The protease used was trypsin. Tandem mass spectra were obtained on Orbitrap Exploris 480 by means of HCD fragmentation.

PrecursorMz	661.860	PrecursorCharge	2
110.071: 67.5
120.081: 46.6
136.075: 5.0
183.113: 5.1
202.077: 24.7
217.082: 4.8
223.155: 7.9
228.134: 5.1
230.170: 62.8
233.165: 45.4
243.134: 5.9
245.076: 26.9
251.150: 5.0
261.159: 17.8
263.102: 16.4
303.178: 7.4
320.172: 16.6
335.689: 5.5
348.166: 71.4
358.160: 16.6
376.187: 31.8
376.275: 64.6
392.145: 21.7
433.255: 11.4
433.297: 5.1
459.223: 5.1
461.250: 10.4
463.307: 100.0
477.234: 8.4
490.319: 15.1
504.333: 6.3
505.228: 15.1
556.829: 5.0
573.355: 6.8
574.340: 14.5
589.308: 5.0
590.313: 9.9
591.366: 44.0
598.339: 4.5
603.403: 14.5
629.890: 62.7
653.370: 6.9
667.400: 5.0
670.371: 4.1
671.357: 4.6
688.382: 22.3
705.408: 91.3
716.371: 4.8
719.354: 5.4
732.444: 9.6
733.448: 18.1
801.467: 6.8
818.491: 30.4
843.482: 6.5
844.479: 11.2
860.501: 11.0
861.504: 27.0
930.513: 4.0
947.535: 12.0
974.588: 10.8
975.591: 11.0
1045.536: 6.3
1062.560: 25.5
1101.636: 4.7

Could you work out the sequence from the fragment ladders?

Taking the precursor at m/z 661.860 with its charge of 2+, we get a neutral mass of 1321.705 Da.

y ladder from the C-terminus, baseline water + proton = 19.018:
y1 376.275: +357.257 = K(+229.16)
y2 463.307: +87.032 = S
y3 591.366: +128.059 = Q
y4 705.408: +114.042 = N
y5 818.491: +113.083 = L/I
y6 947.535: +129.044 = E
y7 1062.560: +115.025 = D
Step from the final y ion to the whole peptide (MH+): 260.15 = a mass that would fit F + L/I

b series read N-terminus first; origin at a proton (1.007):
b2 261.159: +260.152 = a mass that would fit F + L/I
b3 376.187: +115.028 = D
b4 505.228: +129.041 = E

Result: {260.152}DELNQSK[TMT6plex], incomplete where a mass is shown. I and L are not distinguished.

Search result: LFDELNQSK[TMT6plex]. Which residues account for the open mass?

LF accounts for the 260.152 gap (calc. 260.152).
Calculated mass 1321.708 Da; observed 1321.705 Da.

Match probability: 0.99
Peaks accounted for: y2 463.307; y4 705.408; y1 376.275; whole tag 230.170; Imm-F 120.081; a2 233.165; y3 591.366; b3 376.187; y5 818.491; internal DE 245.076; y7 1062.560; y4-NH3 688.382; internal FDE 392.145; b2 261.159; internal DEL 358.160; internal FD 263.102; b4 505.228; y3-NH3 574.340; y6 947.535; a4 477.234; y5-NH3 801.467; y3-H2O 573.355; y7-NH3 1045.536; internal EL 243.134; internal LN 228.134; internal DE-CO 217.082; y6-NH3 930.513